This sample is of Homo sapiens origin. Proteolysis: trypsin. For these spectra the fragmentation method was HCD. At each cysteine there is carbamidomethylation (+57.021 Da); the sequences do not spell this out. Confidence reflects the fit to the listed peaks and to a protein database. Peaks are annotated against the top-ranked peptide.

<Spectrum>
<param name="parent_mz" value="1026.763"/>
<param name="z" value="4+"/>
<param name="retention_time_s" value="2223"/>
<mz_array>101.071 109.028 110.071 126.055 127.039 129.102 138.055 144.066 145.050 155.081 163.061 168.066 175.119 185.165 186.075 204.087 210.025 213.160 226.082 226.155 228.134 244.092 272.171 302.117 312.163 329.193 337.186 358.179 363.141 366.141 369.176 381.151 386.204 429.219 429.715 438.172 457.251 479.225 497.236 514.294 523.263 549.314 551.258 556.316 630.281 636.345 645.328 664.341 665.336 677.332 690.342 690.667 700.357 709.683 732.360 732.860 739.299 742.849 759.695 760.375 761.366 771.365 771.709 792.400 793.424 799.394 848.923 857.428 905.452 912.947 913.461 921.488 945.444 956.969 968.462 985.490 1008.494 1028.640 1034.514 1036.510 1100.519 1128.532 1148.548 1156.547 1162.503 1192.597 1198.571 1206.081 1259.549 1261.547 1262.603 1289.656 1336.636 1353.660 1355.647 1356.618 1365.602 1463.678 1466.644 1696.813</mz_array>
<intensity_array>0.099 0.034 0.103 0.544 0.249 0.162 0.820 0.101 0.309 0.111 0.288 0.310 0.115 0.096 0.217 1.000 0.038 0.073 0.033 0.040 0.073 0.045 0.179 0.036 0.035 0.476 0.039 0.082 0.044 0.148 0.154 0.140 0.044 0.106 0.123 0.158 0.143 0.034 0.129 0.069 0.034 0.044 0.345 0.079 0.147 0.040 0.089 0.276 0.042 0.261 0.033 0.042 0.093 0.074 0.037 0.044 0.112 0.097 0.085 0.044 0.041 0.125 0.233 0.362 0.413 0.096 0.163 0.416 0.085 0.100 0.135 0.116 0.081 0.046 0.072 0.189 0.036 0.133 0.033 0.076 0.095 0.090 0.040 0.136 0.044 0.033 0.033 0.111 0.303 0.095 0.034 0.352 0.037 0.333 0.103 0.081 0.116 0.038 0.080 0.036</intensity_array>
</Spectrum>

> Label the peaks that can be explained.
329.19	y3
857.43	y8
792.40	b7
1289.66	y13-CH4SO
551.26	b5
1353.66	y13
664.34	b6
677.33	y13(2+)
985.49	y9
848.92	b16(2+)
438.17	b4
369.18	internal PGVD
457.25	y4
381.15	b3
1156.55	b23(2+)
497.24	internal PGVDQ
771.37	b23(3+)
921.49	y9-CH4SO
175.12	y1
1206.08	b24(2+)
429.22	y8(2+)
110.07	imm(H)
912.95	b17(2+)
101.07	imm(Q)
742.85	b14(2+)
799.39	b15(2+)
1100.52	y10
556.32	y5
1036.51	y10-CH4SO
709.68	b21(3+)
968.46	y9-NH3
244.09	b2
760.38	y7
732.86	y14-H2O(2+) 13C
363.14	b3-H2O
690.67	b20(3+)
636.35	a6
1336.64	y13-NH3
732.36	y14-H2O(2+)
302.12	internal PGM[Oxidation]
312.16	y3-NH3
523.26	a5
226.08	b2-H2O

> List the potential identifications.
  DQHGLIQPGTGQHDLVQSGTGQGVLVQPGVDQPGM[Oxidation]VQPGR - 0.99

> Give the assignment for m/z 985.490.
m/z 985.490 is identified as y9, representing the last 9 residues (QPGMVQPGR), charge 1+.

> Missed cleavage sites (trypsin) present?
None were missed.

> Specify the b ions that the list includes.
b2, b3, b4, b5, b6, b7, b14, b15, b16, b17, b20, b21, b23 and b24.

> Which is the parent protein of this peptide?
Glutamine-rich protein 2 (QRICH2, Q9H0J4), residues 470 to 509.